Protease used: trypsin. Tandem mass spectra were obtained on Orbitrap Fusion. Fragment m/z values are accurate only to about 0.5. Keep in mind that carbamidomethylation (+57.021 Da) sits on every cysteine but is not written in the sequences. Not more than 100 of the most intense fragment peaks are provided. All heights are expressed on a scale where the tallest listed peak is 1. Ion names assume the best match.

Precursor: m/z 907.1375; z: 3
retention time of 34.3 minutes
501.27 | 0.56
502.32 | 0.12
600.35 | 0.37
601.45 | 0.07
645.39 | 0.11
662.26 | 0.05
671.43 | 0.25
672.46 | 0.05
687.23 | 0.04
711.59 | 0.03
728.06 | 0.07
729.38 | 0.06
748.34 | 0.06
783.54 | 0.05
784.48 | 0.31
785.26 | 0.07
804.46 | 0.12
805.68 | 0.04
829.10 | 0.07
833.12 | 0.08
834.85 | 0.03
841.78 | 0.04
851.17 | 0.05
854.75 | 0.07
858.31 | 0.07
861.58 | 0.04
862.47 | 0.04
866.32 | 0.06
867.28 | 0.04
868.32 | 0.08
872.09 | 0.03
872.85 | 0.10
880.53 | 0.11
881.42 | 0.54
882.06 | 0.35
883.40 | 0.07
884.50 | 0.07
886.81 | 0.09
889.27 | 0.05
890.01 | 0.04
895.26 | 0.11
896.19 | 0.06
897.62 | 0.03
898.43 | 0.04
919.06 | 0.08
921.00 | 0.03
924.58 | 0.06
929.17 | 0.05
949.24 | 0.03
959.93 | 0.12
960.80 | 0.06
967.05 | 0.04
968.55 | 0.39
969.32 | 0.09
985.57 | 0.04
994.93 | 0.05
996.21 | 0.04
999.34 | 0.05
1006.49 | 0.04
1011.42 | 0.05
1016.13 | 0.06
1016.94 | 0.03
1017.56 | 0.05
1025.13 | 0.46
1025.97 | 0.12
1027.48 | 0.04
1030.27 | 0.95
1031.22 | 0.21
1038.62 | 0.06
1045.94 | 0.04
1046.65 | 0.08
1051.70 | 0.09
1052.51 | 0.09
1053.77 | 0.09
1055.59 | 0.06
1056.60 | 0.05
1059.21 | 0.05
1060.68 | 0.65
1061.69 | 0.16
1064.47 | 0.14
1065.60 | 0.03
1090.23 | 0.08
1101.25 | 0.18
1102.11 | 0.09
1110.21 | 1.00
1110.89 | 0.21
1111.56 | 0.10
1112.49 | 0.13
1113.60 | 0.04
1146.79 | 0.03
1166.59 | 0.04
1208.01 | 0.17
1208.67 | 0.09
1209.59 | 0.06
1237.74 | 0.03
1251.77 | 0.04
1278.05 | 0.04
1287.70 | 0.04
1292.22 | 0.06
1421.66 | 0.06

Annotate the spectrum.
501.27 [y5]; 502.32 [y5 isotope]; 600.35 [y6]; 601.45 [y6 isotope]; 671.43 [y7]; 672.46 [y7 isotope]; 784.48 [y8]; 804.46 [b13++]; 833.12 [b14++]; 919.06 [b16++]; 959.93 [b17-NH3++ or b17-H2O++]; 968.55 [b17++]; 1025.13 [b18++]; 1051.70 [b19-H2O++ or y20-NH3++]; 1055.59 [y11]; 1056.60 [y11 isotope]; 1060.68 [b19++]; 1064.47 [b9]; 1065.60 [b9 isotope]; 1101.25 [b20-H2O++]; 1110.21 [b20++]; 1112.49 [y12]; 1113.60 [y12 isotope]; 1208.01 [b22++]; 1421.66 [b12]

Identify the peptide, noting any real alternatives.
QELTEHNLVVEEWGGDVIAVPVSAK (near certain, 99%)

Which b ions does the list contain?
b9, b12, b13, b14, b16, b17, b18, b19, b20 and b22.

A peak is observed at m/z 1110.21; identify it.
Assignment for m/z 1110.21: b20++, i.e. the first 20 residues (QELTEHNLVVEEWGGDVIAV), charge 2+.

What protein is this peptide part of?
Translation initiation factor IF-2 (infB, A0ABT5UM31), residues 430 to 454.